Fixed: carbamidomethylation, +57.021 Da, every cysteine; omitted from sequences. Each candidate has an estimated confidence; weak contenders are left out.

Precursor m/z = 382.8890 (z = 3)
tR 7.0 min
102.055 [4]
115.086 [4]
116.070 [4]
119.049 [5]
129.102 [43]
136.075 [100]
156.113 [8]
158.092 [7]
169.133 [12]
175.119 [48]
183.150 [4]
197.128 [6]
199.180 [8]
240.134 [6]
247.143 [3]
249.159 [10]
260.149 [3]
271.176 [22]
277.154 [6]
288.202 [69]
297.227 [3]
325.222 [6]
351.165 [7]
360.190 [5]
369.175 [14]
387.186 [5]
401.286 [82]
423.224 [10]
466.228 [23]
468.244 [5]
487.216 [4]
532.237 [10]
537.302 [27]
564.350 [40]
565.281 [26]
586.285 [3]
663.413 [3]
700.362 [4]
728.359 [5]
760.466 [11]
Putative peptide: EEKPVYILR (prob. 98%)
Calculated mass: 1145.6445 Da; Precursor mass error: +0.6 ppm; Share of listed intensity explained: 72%; Order not shown by the fragments: E1-K3
Labelled peaks:
175.119  y_1
288.202  y_2
401.286  y_3
564.350  y_4
663.413  y_5
760.466  y_6
387.186  b_3
158.092  y_1-17
271.176  y_2-17
369.175  b_3-18
466.228  b_4-18
728.359  b_6-18
102.055  a_1
169.133  int(PV-28)
197.128  int(PV)
249.159  int(YI-28)
277.154  int(YI)
325.222  int(KPV)
360.190  int(PVY)
136.075  imm Y

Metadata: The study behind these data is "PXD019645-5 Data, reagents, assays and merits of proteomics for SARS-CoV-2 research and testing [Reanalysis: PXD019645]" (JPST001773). The protease here was trypsin. Instrument: Orbitrap Fusion Lumos.